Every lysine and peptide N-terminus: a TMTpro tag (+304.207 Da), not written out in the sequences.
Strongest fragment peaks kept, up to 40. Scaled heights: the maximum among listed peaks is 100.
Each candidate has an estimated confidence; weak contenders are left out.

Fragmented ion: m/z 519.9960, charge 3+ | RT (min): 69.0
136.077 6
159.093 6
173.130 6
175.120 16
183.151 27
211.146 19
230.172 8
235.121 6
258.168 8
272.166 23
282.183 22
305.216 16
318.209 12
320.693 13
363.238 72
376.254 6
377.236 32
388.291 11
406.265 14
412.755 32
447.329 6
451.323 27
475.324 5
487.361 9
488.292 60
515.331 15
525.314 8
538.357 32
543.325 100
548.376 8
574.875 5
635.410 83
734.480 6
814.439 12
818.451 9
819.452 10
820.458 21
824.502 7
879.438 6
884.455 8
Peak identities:
- 451.323: y1
- 538.357: y2
- 635.410: y3
- 318.209: y3 2+
- 734.480: y4
- 406.265: b1
- 543.325: b2
- 272.166: b2 2+
- 320.693: b3 2+
- 377.236: b4 2+
- 824.502: b5
- 412.755: b5 2+
- 525.314: b2-H2O
- 515.331: a2
- 183.151: PL-CO internal
- 211.146: PL internal
- 235.121: HP internal
- 282.183: PLA internal
- 305.216: tag ion
Assignment: THPLAVPSK
Confidence in the match: firm
Other contenders: nothing close
Modified residues: only the fixed ones | Monoisotopic mass: 1556.9536 Da | Share of listed intensity explained: 63% | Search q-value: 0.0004 | From protein: Methyl-CpG-binding domain protein 1 (Mbd1, Q9Z2E2) | Protein positions: 76-84

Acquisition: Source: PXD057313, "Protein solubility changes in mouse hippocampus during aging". Species of origin: Mus musculus. Sample conditions: run type: fraction series; material: hippocampus; fraction: 7. Proteins were digested with trypsin. Fragmentation was carried out by HCD, with Orbitrap Exploris 480 as the instrument.